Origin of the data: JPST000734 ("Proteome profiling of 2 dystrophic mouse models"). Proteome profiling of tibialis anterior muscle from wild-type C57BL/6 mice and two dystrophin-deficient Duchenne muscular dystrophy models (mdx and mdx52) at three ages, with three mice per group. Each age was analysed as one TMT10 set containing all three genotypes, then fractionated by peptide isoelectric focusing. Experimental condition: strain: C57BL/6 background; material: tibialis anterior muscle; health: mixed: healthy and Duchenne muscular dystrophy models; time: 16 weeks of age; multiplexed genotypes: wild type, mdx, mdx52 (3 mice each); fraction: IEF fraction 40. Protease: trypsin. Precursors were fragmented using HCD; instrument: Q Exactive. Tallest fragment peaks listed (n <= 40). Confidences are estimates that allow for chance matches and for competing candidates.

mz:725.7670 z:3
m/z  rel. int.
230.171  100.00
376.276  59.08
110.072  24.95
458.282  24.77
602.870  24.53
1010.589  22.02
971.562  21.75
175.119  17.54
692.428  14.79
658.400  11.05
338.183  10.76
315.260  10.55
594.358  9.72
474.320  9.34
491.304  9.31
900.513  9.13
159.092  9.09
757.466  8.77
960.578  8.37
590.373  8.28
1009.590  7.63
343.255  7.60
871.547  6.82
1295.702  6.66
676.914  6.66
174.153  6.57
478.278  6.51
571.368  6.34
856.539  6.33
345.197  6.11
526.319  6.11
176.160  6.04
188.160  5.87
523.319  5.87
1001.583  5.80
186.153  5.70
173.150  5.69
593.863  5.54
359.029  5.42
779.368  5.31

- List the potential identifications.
  [TMT6plex]-K[Succinyl]LSVVDQEK[TMT6plex]VDK[TMT6plex]
Certainty: 90%

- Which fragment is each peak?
  230.171: whole tag; 376.276: y1; 458.282: b1; 474.320: y4(2+); 491.304: y2; 571.368: b2; 590.373: y3; 593.863: y6-H2O(2+); 594.358: y6-NH3(2+); 602.870: y6(2+); 658.400: b3; 757.466: b4; 856.539: b5; 900.513: b11(2+); 971.562: b6

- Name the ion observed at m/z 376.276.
  m/z 376.276 corresponds to y1, i.e. the last residue (K), charge 1+.

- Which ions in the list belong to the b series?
  b1, b2, b3, b4, b5, b6 and b11.

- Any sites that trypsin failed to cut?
  Yes; the enzyme missed 1, after K9.